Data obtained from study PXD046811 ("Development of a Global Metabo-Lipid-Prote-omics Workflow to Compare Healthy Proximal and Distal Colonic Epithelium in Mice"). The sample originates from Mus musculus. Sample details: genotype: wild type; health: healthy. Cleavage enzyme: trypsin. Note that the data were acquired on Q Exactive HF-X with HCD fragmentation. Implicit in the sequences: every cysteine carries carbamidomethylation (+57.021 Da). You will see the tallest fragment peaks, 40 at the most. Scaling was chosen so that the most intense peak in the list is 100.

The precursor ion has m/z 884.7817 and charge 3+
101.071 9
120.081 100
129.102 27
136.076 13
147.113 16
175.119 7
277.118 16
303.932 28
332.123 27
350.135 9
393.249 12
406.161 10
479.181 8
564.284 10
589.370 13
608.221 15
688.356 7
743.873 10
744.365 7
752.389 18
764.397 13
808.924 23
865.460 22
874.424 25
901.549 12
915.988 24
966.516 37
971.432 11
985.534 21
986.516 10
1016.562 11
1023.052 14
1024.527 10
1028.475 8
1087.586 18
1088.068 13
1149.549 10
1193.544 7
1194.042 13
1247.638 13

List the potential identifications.
DSFEELTTLIQQCADSPKPVFVK, firm

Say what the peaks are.
y1 +K = 147.113, y3 +FV = 393.249, y5 +PV = 589.370, y8 +SPK = 901.549, y9 +D = 1016.562, y11 +CA = 1247.638, y12²⁺ +Q = 688.356, y13²⁺ +Q = 752.389, y14²⁺ +I = 808.924, y15²⁺ +L = 865.460, y16²⁺ +T = 915.988, y17²⁺ +T = 966.516, y18²⁺ +L = 1023.052, y19²⁺ +E = 1087.586, b3 +DSF = 350.135, b4 +E = 479.181, b5 +E = 608.221, b10 = 1149.549, y1-H2O = 129.102, y13-NH3²⁺ = 743.873, b3-H2O = 332.123, internal-FE = 277.118, internal-FEE = 406.161, Imm-Q = 101.071, Imm-F = 120.081

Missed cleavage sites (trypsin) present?
Missed cleavages: none.

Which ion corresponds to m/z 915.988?
At m/z 915.988 the ion is y16²⁺, which denotes the last 16 residues (TLIQQCADSPKPVFVK), charge 2+.

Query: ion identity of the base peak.
The peak at m/z 120.081 belongs to Imm-F, i.e. the immonium ion of phenylalanine.

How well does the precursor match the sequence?
Expected m/z 884.7790; deviation +3.0 ppm.